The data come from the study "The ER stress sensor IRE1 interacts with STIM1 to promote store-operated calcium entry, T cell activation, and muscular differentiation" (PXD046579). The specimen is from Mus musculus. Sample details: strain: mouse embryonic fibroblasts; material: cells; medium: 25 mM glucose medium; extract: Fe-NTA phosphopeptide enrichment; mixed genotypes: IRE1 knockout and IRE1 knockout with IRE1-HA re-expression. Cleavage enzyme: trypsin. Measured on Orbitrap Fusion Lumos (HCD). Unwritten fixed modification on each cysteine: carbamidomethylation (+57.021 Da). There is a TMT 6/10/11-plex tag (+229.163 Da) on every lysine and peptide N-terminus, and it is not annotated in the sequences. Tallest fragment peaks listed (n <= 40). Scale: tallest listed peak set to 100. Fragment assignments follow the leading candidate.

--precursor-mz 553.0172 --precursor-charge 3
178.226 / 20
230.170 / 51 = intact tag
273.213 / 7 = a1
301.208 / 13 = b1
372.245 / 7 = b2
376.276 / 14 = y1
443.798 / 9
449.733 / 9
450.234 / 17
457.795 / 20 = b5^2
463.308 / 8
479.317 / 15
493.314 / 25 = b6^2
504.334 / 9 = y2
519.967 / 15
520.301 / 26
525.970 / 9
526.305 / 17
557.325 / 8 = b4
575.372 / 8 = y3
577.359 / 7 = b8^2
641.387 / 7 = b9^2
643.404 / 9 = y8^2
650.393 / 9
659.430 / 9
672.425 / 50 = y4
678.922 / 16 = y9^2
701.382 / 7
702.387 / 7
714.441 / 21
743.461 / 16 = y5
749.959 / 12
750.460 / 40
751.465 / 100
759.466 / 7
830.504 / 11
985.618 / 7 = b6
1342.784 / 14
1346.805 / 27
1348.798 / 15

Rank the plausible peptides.
AAGQKAPAQK
Match probability: 0.99